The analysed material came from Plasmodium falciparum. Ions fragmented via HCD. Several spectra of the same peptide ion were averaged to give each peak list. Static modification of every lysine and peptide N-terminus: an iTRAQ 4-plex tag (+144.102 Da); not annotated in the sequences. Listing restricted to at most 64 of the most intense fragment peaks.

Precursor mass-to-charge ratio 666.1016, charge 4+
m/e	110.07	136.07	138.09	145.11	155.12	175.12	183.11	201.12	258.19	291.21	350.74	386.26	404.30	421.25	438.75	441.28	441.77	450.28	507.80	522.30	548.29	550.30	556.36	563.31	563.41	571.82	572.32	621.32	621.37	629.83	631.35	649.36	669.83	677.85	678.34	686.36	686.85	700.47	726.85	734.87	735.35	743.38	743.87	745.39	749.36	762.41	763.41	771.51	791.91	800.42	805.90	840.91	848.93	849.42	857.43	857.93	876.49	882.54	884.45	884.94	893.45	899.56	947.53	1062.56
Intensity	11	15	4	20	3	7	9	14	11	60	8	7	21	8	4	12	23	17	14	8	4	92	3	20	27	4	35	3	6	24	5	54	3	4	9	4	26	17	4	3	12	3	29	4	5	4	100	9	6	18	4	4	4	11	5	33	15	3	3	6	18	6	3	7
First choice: IYEVNLADLNNDEDQAHKK (very high)
PTMs: only the fixed ones | Theoretical neutral mass: 2660.3771 Da | Matched intensity: 86% | Bonds covered: 18 of 18
Marked peaks:
110.07 → immonium H
136.07 → immonium Y
145.11 → intact tag
258.19 → b1+
291.21 → y1+
350.74 → y3++
386.26 → y4++
421.25 → b2+
441.77 → y5-NH3++
450.28 → y5++
507.80 → y6++
522.30 → a3+
550.30 → b3+
563.31 → y7-H2O++
563.41 → y2+
572.32 → y7++
621.32 → y8-NH3++
621.37 → a4+
629.83 → y8++
631.35 → b4-H2O+
649.36 → b4+
677.85 → y9-H2O++
678.34 → y9-NH3++
686.85 → y9++
700.47 → y3+
734.87 → y10-H2O++
743.87 → y10++
745.39 → b5-H2O+
763.41 → b5+
771.51 → y4+
791.91 → y11-NH3++
800.42 → y11++
848.93 → y12-H2O++
849.42 → y12-NH3++
857.93 → y12++
876.49 → b6+
882.54 → y5-NH3+
884.45 → y13-H2O++
884.94 → y13-NH3++
893.45 → y13++
899.56 → y5+
947.53 → b7+
1062.56 → b8+